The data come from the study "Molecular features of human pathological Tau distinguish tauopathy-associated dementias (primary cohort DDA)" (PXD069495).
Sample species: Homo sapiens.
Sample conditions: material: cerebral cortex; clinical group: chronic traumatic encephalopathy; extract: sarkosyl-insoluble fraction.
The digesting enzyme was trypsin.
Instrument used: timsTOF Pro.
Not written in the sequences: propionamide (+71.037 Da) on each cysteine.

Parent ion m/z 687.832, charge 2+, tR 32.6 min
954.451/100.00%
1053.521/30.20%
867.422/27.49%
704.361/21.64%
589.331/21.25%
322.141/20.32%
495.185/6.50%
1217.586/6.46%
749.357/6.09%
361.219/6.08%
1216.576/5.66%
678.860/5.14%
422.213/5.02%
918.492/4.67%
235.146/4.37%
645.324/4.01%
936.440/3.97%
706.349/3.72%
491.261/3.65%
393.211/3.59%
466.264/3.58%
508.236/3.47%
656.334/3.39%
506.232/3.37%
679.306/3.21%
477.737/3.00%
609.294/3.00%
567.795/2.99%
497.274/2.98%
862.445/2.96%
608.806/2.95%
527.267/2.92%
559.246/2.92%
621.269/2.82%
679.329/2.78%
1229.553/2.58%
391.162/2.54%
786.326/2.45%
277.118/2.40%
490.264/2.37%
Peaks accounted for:
* 867.422 = y(7)
* 954.451 = y(8)
* 477.737 = y(8)++
* 1053.521 = y(9)
* 527.267 = y(9)++
* 322.141 = b(3)
* 508.236 = b(5)
* 936.440 = y(8)-H2O
* 679.306 = parent-NH3++
Ranking:
1. SSFVSEISDEFK | uncertain, 40%
Measured neutral mass: 1373.649 Da